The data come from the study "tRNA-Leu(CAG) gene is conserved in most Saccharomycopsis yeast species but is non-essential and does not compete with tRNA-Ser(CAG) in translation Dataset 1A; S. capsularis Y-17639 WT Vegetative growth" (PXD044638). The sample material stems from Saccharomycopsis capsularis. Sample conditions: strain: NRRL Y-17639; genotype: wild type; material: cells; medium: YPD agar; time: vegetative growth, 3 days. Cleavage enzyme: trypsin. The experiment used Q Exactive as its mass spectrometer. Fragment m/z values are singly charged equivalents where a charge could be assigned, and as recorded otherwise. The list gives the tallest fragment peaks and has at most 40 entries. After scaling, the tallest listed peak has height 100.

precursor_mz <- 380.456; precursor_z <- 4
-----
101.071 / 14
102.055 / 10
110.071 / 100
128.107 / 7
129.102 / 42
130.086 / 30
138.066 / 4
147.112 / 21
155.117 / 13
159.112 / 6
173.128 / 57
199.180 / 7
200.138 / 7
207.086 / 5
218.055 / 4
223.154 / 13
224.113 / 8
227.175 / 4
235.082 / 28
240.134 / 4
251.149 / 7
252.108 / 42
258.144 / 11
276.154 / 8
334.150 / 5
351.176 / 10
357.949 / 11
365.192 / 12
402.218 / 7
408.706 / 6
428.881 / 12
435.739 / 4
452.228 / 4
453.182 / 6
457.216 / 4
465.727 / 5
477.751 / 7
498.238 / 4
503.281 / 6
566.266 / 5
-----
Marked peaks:
110.071: Imm-H
173.128: a(2)
129.102: y(1)-H2O
252.108: internal-NH
130.086: y(1)-NH3
147.112: y(1)
223.154: internal-HI-CO
365.192: internal-NHI
258.144: y(2)-H2O
102.055: Imm-E
351.176: internal-VNH
224.113: internal-NH-CO
276.154: y(2)
251.149: internal-HI
477.751: y(8) 2+
402.218: y(10) 3+
199.180: internal-IL-CO
503.281: y(4)
453.182: internal-SNHN
227.175: internal-IL
452.228: b(4)
Top candidate: TVNHILSNHNIEK (0.99)
Calculated monoisotopic mass: 1517.7950 Da | Explained intensity: 73% | Source protein: 2-oxoglutarate reductase (DASC09_017610, A0AAV5QID5) | Measured neutral mass: 1517.795 Da | Residues whose order the peaks leave open: T1-N3, L6-H9, N10-I11